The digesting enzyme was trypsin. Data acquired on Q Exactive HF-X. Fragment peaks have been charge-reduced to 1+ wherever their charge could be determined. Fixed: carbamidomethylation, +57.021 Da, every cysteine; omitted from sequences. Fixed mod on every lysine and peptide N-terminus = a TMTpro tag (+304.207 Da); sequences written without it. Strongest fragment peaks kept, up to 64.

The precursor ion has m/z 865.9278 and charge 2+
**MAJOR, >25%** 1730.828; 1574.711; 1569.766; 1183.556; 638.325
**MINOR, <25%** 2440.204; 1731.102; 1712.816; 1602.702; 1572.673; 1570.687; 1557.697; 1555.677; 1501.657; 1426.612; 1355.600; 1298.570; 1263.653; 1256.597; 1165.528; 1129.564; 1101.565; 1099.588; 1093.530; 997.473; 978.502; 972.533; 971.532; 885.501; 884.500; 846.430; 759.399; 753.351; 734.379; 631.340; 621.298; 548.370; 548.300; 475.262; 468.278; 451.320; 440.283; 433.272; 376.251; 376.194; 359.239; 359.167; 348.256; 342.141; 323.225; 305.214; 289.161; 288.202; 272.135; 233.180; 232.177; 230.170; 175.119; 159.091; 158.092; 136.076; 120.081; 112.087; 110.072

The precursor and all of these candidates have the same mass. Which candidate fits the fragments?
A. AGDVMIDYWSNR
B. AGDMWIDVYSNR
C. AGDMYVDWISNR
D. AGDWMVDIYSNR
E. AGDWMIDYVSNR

E, that is, AGDWMIDYVSNR. How many b and y ions does each candidate match? 9 for A, 13 for B, 9 for C, 11 for D and 16 for E.

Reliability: 99%
Fragment annotation:
- 175.119: y1
- 289.161: y2
- 376.194: y3
- 475.262: y4
- 638.325: y5
- 753.351: y6
- 997.473: y8
- 1183.556: y9
- 1355.600: y11
- 376.251: b1
- 433.272: b2
- 548.300: b3
- 734.379: b4
- 978.502: b6
- 1093.530: b7
- 1256.597: b8
- 158.092: y1-NH3
- 272.135: y2-NH3
- 359.167: y3-NH3
- 621.298: y5-NH3
- 348.256: a1
- 112.087: imm R-NH3
- 136.076: imm Y
- 159.091: imm W
- 305.214: intact tag